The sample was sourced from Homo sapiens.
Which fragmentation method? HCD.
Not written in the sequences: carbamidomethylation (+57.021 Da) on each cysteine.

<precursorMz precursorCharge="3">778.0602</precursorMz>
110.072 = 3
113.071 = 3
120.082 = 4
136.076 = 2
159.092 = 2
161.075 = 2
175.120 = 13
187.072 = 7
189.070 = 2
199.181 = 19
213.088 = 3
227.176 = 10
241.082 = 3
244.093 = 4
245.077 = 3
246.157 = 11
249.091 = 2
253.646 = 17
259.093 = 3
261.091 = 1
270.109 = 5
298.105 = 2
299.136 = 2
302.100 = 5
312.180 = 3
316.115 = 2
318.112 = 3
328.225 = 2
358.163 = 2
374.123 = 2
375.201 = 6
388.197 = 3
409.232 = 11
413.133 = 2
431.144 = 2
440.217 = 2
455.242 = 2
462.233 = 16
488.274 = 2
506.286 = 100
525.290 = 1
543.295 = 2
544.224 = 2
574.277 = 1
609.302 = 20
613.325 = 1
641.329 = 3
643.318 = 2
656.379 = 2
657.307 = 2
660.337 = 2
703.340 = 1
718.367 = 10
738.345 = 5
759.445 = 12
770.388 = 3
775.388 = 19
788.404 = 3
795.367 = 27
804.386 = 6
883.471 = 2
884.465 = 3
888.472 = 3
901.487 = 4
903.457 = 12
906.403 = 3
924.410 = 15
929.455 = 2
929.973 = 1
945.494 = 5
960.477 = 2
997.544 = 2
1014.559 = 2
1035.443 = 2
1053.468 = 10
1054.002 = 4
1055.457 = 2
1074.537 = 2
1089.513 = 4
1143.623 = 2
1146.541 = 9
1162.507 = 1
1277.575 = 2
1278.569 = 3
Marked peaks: 175.12 -> y1 +R | 312.18 -> y2 +H | 409.23 -> y3 +P | 506.29 -> y4 +P | 253.65 -> y4^2 | 718.37 -> y6 +PD | 775.39 -> y7 +G | 388.20 -> y7^2 | 888.47 -> y8 +L | 945.49 -> y9 +G | 1074.54 -> y10 +E | 929.46 -> y17^2 | 227.18 -> b2 +LL | 328.23 -> b3 +T | 660.34 -> b6 +M(+15.99)NA | 788.40 -> b7 +Q | 901.49 -> b8 +L | 1143.62 -> b10 +LE | 488.27 -> y4-H2O | 643.32 -> b6-NH3 | 770.39 -> b7-H2O | 883.47 -> b8-H2O | 884.47 -> b8-NH3 | 997.54 -> b9-NH3 | 199.18 -> a2 | 187.07 -> int. EG | 213.09 -> int. PD | 245.08 -> int. ED | 249.09 -> int. TM(+15.99) | 270.11 -> int. GPD | 302.10 -> int. DEG | 358.16 -> int. LED | 374.12 -> int. EDE | 431.14 -> int. EDEG | 110.07 -> imm H
First choice: LLTM(+15.99)NAQLLEDEGLGPDPPHR
How sure: secure, 99%
Chemical formula: C100H162N28O34S
Error: +2.5 ppm
Explained intensity: 55%
From protein: Disabled homolog 2-interacting protein (DAB2IP, Q5VWQ8)
Position in protein: 1006-1026
Neutral mass: 2331.159 Da